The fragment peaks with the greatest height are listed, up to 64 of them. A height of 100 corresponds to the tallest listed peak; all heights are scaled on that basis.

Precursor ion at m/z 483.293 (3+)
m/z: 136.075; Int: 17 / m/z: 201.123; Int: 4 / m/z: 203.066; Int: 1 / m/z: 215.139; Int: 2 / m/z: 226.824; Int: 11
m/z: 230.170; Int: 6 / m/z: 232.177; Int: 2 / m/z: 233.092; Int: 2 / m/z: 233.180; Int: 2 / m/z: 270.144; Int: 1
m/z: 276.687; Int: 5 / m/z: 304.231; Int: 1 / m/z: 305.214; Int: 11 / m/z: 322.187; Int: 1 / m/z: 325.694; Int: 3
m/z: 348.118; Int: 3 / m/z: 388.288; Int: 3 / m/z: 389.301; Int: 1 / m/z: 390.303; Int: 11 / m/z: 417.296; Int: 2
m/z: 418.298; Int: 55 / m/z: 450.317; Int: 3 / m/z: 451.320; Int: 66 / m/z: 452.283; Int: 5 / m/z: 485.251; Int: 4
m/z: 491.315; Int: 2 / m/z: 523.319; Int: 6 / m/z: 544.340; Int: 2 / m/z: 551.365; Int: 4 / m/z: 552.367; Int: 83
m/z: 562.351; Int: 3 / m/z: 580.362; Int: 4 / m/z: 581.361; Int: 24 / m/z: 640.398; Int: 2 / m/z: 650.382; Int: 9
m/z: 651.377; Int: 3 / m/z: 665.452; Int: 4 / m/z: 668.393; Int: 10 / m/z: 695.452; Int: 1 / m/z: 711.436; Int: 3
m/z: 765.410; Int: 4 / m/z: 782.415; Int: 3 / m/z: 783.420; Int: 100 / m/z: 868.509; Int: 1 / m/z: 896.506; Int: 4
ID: (+304.21)-IYSDITK(+304.21), 99%
Chemical formula: C54[13C]14H112N10[15N]4O19
Calculated monoisotopic mass: 1446.8579 Da
Share of listed intensity explained: 82%
Bond coverage: 6 of 6
Protein: cysteine synthase (Bd1710, Q6MMC6)
Measured neutral mass: 1446.857 Da
Order not shown by the fragments: none
Annotated peaks:
m/z 136.08: immonium Y
m/z 203.07: SD internal
m/z 215.14: IT internal
m/z 276.69: y2(2+)
m/z 305.21: tag ion
m/z 390.30: a1
m/z 418.30: b1
m/z 451.32: y1
m/z 552.37: y2
m/z 581.36: b2
m/z 640.40: a3
m/z 650.38: b3-H2O
m/z 665.45: y3
m/z 668.39: b3
m/z 765.41: b4-H2O
m/z 783.42: b4
m/z 868.51: a5
m/z 896.51: b5

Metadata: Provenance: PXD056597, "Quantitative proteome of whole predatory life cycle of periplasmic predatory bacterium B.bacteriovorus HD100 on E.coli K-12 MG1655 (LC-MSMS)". Organism of origin: Bdellovibrio bacteriovorus HD100. Conditions of this sample: strain: HD100 and K-12 MG1655; material: cell pellet; genotype: wild type; medium: Ca/HEPES buffer. Cleaved with trypsin. MS instrument: Orbitrap Fusion Lumos.